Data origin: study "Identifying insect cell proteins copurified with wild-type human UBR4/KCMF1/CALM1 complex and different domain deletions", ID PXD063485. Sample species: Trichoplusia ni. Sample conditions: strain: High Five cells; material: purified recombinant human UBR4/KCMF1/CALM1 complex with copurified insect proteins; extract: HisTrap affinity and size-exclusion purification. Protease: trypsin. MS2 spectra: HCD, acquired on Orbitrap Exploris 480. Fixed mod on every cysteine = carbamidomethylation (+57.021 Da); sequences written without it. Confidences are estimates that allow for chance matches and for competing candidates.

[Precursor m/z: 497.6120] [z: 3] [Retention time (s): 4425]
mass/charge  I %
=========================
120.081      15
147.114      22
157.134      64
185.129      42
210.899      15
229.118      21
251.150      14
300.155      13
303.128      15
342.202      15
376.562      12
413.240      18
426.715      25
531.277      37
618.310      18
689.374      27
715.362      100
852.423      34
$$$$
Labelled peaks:
  147.114 y1
  157.134 a2
  185.129 b2
  229.118 int(ID)
  251.150 int(LH)
  300.155 int(AID)
  342.202 int(IDL)
  413.240 b4
  426.715 y8++
  531.277 y5
  618.310 y6
  689.374 y13++
  715.362 y7
  852.423 y8
Candidate peptides:
- LAIDLLHPSPASEK, 99%
Elemental formula: C67H111N17O21
Calculated monoisotopic mass: 1489.8140 Da
Mass error: +0.1 ppm
Explained intensity: 89%
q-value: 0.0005
Taxon: Trichoplusia ni
Neutral mass: 1489.814 Da
Stretches of unproven order: I3-D4, P10-E13